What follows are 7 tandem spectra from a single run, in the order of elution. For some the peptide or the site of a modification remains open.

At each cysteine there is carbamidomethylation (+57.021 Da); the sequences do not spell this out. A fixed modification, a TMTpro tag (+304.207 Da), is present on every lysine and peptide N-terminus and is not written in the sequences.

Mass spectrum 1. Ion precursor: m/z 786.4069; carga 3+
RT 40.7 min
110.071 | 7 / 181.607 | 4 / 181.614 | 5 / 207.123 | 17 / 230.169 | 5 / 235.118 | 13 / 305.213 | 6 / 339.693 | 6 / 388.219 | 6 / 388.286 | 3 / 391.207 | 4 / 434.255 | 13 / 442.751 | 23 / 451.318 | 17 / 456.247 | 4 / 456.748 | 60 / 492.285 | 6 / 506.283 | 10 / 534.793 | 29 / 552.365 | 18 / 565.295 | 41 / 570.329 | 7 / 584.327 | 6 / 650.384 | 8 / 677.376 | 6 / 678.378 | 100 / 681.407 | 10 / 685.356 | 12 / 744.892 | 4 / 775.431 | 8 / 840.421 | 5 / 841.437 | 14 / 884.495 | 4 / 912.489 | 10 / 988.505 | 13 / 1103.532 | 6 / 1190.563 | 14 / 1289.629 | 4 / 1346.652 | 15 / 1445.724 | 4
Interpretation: EMLPHVGVSDFCETK (99%)
Theoretical neutral mass: 2356.2052 Da
Mass error: -2.7 ppm
Observed mass: 2356.199 Da
Order not fixed by the main ion series: none
Annotation:
110.071 | 7 <imm H> / 181.607 | 4 <n/a> / 181.614 | 5 <n/a> / 207.123 | 17 <int. PH-CO> / 230.169 | 5 <n/a> / 235.118 | 13 <int. PH> / 305.213 | 6 <intact tag> / 339.693 | 6 <n/a> / 388.219 | 6 <n/a> / 388.286 | 3 <n/a> / 391.207 | 4 <int. PHVG> / 434.255 | 13 <b1+> / 442.751 | 23 <n/a> / 451.318 | 17 <y1+> / 456.247 | 4 <n/a> / 456.748 | 60 <b5++> / 492.285 | 6 <n/a> / 506.283 | 10 <b6++> / 534.793 | 29 <b7++> / 552.365 | 18 <y2+> / 565.295 | 41 <b2+> / 570.329 | 7 <n/a> / 584.327 | 6 <b8++> / 650.384 | 8 <a3+> / 677.376 | 6 <n/a> / 678.378 | 100 <b3+> / 681.407 | 10 <y3+> / 685.356 | 12 <b10++> / 744.892 | 4 <n/a> / 775.431 | 8 <b4+> / 840.421 | 5 <y12++> / 841.437 | 14 <y4+> / 884.495 | 4 <a5+> / 912.489 | 10 <b5+> / 988.505 | 13 <y5+> / 1103.532 | 6 <y6+> / 1190.563 | 14 <y7+> / 1289.629 | 4 <y8+> / 1346.652 | 15 <y9+> / 1445.724 | 4 <y10+>

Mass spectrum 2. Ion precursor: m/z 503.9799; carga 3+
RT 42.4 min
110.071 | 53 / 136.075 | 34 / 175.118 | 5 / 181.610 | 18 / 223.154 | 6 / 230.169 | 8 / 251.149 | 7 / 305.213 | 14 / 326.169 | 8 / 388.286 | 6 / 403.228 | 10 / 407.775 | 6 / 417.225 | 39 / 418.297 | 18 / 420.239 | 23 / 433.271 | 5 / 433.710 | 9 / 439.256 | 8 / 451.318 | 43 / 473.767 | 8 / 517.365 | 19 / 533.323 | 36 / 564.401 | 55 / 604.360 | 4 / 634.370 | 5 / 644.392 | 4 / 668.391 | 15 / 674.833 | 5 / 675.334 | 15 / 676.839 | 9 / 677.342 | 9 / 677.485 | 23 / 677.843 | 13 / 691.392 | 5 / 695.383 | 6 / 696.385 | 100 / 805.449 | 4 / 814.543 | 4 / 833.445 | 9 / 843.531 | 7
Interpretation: DLYHLIK (65%); alternatively DLYHLLK (15%); alternatively DIYHLLK (15%)
Mass alone cannot separate the I and L versions.
Observed mass: 1508.918 Da
Annotation, assuming the first:
110.071 | 53 <imm H> / 136.075 | 34 <imm Y> / 175.118 | 5 <n/a> / 181.610 | 18 <n/a> / 223.154 | 6 <int. HL-CO> / 230.169 | 8 <n/a> / 251.149 | 7 <int. HL> / 305.213 | 14 <intact tag> / 326.169 | 8 <n/a> / 388.286 | 6 <n/a> / 403.228 | 10 <n/a> / 407.775 | 6 <y4++> / 417.225 | 39 <b4++> / 418.297 | 18 <n/a> / 420.239 | 23 <b1+> / 433.271 | 5 <n/a> / 433.710 | 9 <n/a> / 439.256 | 8 <n/a> / 451.318 | 43 <y1+> / 473.767 | 8 <b5++> / 517.365 | 19 <n/a> / 533.323 | 36 <b2+> / 564.401 | 55 <y2+> / 604.360 | 4 <n/a> / 634.370 | 5 <n/a> / 644.392 | 4 <n/a> / 668.391 | 15 <a3+> / 674.833 | 5 <n/a> / 675.334 | 15 <n/a> / 676.839 | 9 <n/a> / 677.342 | 9 <n/a> / 677.485 | 23 <y3+> / 677.843 | 13 <n/a> / 691.392 | 5 <n/a> / 695.383 | 6 <n/a> / 696.385 | 100 <b3+> / 805.449 | 4 <a4+> / 814.543 | 4 <y4+> / 833.445 | 9 <b4+> / 843.531 | 7 <n/a>

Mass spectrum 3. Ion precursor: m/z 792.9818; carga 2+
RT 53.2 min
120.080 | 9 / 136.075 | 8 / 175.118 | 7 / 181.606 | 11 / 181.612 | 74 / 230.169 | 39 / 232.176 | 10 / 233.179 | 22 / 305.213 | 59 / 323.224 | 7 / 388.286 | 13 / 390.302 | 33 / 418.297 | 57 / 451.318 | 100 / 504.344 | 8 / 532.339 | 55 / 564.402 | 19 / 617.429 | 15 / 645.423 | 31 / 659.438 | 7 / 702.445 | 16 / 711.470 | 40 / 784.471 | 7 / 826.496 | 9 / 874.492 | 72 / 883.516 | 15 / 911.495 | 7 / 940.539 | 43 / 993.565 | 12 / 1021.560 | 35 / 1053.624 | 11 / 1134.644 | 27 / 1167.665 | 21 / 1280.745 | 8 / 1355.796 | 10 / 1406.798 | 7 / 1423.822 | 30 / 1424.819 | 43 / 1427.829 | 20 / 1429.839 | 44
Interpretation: LNLGGDFIK (99%)
Theoretical neutral mass: 1583.9532 Da
Mass error: -2.6 ppm
Observed mass: 1583.949 Da
Order not fixed by the main ion series: none
Annotation:
120.080 | 9 <imm F> / 136.075 | 8 <n/a> / 175.118 | 7 <n/a> / 181.606 | 11 <n/a> / 181.612 | 74 <n/a> / 230.169 | 39 <n/a> / 232.176 | 10 <n/a> / 233.179 | 22 <n/a> / 305.213 | 59 <intact tag> / 323.224 | 7 <n/a> / 388.286 | 13 <n/a> / 390.302 | 33 <a1+> / 418.297 | 57 <b1+> / 451.318 | 100 <y1+> / 504.344 | 8 <a2+> / 532.339 | 55 <b2+> / 564.402 | 19 <y2+> / 617.429 | 15 <a3+> / 645.423 | 31 <b3+> / 659.438 | 7 <n/a> / 702.445 | 16 <b4+> / 711.470 | 40 <y3+> / 784.471 | 7 <precursor-NH3++> / 826.496 | 9 <y4+> / 874.492 | 72 <b6+> / 883.516 | 15 <y5+> / 911.495 | 7 <n/a> / 940.539 | 43 <y6+> / 993.565 | 12 <a7+> / 1021.560 | 35 <b7+> / 1053.624 | 11 <y7+> / 1134.644 | 27 <b8+> / 1167.665 | 21 <y8+> / 1280.745 | 8 <n/a> / 1355.796 | 10 <n/a> / 1406.798 | 7 <n/a> / 1423.822 | 30 <n/a> / 1424.819 | 43 <n/a> / 1427.829 | 20 <n/a> / 1429.839 | 44 <n/a>

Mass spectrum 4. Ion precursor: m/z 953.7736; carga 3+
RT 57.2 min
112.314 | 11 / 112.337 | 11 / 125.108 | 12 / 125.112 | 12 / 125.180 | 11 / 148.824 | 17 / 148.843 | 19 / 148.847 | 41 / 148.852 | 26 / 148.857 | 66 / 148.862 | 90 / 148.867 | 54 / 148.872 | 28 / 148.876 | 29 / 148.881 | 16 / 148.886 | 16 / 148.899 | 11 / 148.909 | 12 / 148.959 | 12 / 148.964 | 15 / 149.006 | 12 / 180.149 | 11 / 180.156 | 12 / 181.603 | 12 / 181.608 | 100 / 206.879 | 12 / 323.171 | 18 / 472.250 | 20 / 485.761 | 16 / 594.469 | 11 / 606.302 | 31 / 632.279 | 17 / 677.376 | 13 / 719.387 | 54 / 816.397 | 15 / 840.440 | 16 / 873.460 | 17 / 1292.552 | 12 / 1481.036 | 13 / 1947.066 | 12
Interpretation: ADDLPGPAFESYESMELACPAER (90%)
Theoretical neutral mass: 2858.3064 Da
Mass error: -2.6 ppm
Observed mass: 2858.299 Da
Order not fixed by the main ion series: A1-D3, P5-G6, P7-Y12, E13-E16, L17-A18, P20-R23
Annotation:
112.314 | 11 <n/a> / 112.337 | 11 <n/a> / 125.108 | 12 <n/a> / 125.112 | 12 <n/a> / 125.180 | 11 <n/a> / 148.824 | 17 <n/a> / 148.843 | 19 <n/a> / 148.847 | 41 <n/a> / 148.852 | 26 <n/a> / 148.857 | 66 <n/a> / 148.862 | 90 <n/a> / 148.867 | 54 <n/a> / 148.872 | 28 <n/a> / 148.876 | 29 <n/a> / 148.881 | 16 <n/a> / 148.886 | 16 <n/a> / 148.899 | 11 <n/a> / 148.909 | 12 <n/a> / 148.959 | 12 <n/a> / 148.964 | 15 <n/a> / 149.006 | 12 <n/a> / 180.149 | 11 <n/a> / 180.156 | 12 <n/a> / 181.603 | 12 <n/a> / 181.608 | 100 <n/a> / 206.879 | 12 <n/a> / 323.171 | 18 <n/a> / 472.250 | 20 <y4+> / 485.761 | 16 <n/a> / 594.469 | 11 <n/a> / 606.302 | 31 <b3+> / 632.279 | 17 <y5+> / 677.376 | 13 <n/a> / 719.387 | 54 <b4+> / 816.397 | 15 <y7+> / 840.440 | 16 <n/a> / 873.460 | 17 <b6+> / 1292.552 | 12 <y11+> / 1481.036 | 13 <n/a> / 1947.066 | 12 <n/a>

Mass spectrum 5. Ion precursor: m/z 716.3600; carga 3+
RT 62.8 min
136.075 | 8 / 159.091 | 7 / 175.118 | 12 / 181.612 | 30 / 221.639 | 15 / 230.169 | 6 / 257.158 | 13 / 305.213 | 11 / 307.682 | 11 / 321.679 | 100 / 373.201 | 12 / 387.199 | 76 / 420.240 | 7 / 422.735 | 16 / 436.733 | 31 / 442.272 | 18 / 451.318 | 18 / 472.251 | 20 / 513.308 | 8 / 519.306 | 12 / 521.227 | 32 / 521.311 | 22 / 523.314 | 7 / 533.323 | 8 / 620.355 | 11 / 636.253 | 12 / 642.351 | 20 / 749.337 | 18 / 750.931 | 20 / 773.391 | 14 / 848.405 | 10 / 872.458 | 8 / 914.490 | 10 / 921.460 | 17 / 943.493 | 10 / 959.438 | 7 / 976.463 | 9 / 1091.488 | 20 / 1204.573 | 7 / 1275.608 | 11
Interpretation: HAEMVAIDQVLDWCR (99%)
Theoretical neutral mass: 2146.0624 Da
Mass error: -2.0 ppm
Observed mass: 2146.058 Da
Order not fixed by the main ion series: W13-C14
Annotation:
136.075 | 8 <n/a> / 159.091 | 7 <imm W> / 175.118 | 12 <y1+> / 181.612 | 30 <n/a> / 221.639 | 15 <b1++> / 230.169 | 6 <n/a> / 257.158 | 13 <b2++> / 305.213 | 11 <intact tag> / 307.682 | 11 <n/a> / 321.679 | 100 <b3++> / 373.201 | 12 <n/a> / 387.199 | 76 <b4++> / 420.240 | 7 <n/a> / 422.735 | 16 <n/a> / 436.733 | 31 <b5++> / 442.272 | 18 <b1+> / 451.318 | 18 <n/a> / 472.251 | 20 <b6++> / 513.308 | 8 <b2+> / 519.306 | 12 <n/a> / 521.227 | 32 <y3+> / 521.311 | 22 <n/a> / 523.314 | 7 <n/a> / 533.323 | 8 <n/a> / 620.355 | 11 <n/a> / 636.253 | 12 <y4+> / 642.351 | 20 <b3+> / 749.337 | 18 <y5+> / 750.931 | 20 <n/a> / 773.391 | 14 <b4+> / 848.405 | 10 <y6+> / 872.458 | 8 <b5+> / 914.490 | 10 <n/a> / 921.460 | 17 <n/a> / 943.493 | 10 <b6+> / 959.438 | 7 <y7-NH3+> / 976.463 | 9 <y7+> / 1091.488 | 20 <y8+> / 1204.573 | 7 <y9+> / 1275.608 | 11 <y10+>

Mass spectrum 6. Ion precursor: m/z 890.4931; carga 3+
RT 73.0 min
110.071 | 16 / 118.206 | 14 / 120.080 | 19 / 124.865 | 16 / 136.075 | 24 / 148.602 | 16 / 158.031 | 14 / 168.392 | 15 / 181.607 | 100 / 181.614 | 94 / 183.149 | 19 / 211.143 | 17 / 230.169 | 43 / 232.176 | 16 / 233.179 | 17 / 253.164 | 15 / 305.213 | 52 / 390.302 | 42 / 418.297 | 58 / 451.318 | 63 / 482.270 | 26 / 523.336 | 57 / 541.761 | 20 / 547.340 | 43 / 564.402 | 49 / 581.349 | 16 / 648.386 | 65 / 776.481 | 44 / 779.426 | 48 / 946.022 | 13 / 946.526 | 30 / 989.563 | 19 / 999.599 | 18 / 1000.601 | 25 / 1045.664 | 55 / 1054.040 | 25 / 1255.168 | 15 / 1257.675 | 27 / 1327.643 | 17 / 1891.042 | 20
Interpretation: LETMPLYLEDDIRPDIK (99%)
Theoretical neutral mass: 2668.4643 Da
Mass error: -2.6 ppm
Observed mass: 2668.457 Da
Order not fixed by the main ion series: P5-L6, Y7-D11, I12-R13, P14-D15
Annotation:
110.071 | 16 <n/a> / 118.206 | 14 <n/a> / 120.080 | 19 <n/a> / 124.865 | 16 <n/a> / 136.075 | 24 <imm Y> / 148.602 | 16 <n/a> / 158.031 | 14 <n/a> / 168.392 | 15 <n/a> / 181.607 | 100 <n/a> / 181.614 | 94 <n/a> / 183.149 | 19 <int. PL-CO> / 211.143 | 17 <int. PL> / 230.169 | 43 <n/a> / 232.176 | 16 <n/a> / 233.179 | 17 <n/a> / 253.164 | 15 <n/a> / 305.213 | 52 <intact tag> / 390.302 | 42 <a1+> / 418.297 | 58 <b1+> / 451.318 | 63 <y1+> / 482.270 | 26 <int. DIRP> / 523.336 | 57 <y6++> / 541.761 | 20 <n/a> / 547.340 | 43 <b2+> / 564.402 | 49 <y2+> / 581.349 | 16 <n/a> / 648.386 | 65 <b3+> / 776.481 | 44 <y4+> / 779.426 | 48 <b4+> / 946.022 | 13 <y13++> / 946.526 | 30 <n/a> / 989.563 | 19 <b6+> / 999.599 | 18 <n/a> / 1000.601 | 25 <n/a> / 1045.664 | 55 <y6+> / 1054.040 | 25 <n/a> / 1255.168 | 15 <n/a> / 1257.675 | 27 <n/a> / 1327.643 | 17 <n/a> / 1891.042 | 20 <y13+>

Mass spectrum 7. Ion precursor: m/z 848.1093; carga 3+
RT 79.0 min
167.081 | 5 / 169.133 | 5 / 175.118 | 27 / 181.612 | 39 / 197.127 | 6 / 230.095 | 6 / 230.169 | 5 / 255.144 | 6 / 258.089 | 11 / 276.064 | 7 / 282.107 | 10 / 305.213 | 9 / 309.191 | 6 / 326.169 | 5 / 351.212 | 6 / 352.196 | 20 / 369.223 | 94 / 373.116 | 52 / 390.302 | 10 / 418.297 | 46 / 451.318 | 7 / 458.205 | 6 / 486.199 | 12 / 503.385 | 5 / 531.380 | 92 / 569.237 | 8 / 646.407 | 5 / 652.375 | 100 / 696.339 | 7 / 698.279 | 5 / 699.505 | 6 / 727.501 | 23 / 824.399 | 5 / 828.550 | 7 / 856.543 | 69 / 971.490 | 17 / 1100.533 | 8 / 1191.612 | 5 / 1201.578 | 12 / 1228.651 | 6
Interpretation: LLPVEPCDLTEGFDPSVPPR (99%)
Theoretical neutral mass: 2541.3110 Da
Mass error: -1.9 ppm
Observed mass: 2541.306 Da
Order not fixed by the main ion series: P3-V4, P6-D8, G12-D14, P15-V17
Annotation:
167.081 | 5 <n/a> / 169.133 | 5 <int. PV-CO> / 175.118 | 27 <y1+> / 181.612 | 39 <n/a> / 197.127 | 6 <int. PV> / 230.095 | 6 <int. PC-CO> / 230.169 | 5 <n/a> / 255.144 | 6 <y2-NH3+> / 258.089 | 11 <int. PC> / 276.064 | 7 <int. CD> / 282.107 | 10 <n/a> / 305.213 | 9 <intact tag> / 309.191 | 6 <n/a> / 326.169 | 5 <int. PVE> / 351.212 | 6 <y3-H2O+> / 352.196 | 20 <y3-NH3+> / 369.223 | 94 <y3+> / 373.116 | 52 <int. PCD> / 390.302 | 10 <a1+> / 418.297 | 46 <b1+> / 451.318 | 7 <n/a> / 458.205 | 6 <n/a> / 486.199 | 12 <int. VEPC> / 503.385 | 5 <a2+> / 531.380 | 92 <b2+> / 569.237 | 8 <n/a> / 646.407 | 5 <n/a> / 652.375 | 100 <y6+> / 696.339 | 7 <n/a> / 698.279 | 5 <int. PVEPCD> / 699.505 | 6 <a4+> / 727.501 | 23 <b4+> / 824.399 | 5 <n/a> / 828.550 | 7 <a5+> / 856.543 | 69 <b5+> / 971.490 | 17 <y9+> / 1100.533 | 8 <y10+> / 1191.612 | 5 <n/a> / 1201.578 | 12 <y11+> / 1228.651 | 6 <b8+>

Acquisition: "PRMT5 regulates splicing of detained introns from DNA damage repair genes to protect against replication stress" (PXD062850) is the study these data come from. The sample was taken from Homo sapiens. Experimental condition: material: Merkel cell carcinoma cells. Protease: trypsin. The fragmentation method was HCD, and the measurements were made on Orbitrap Eclipse.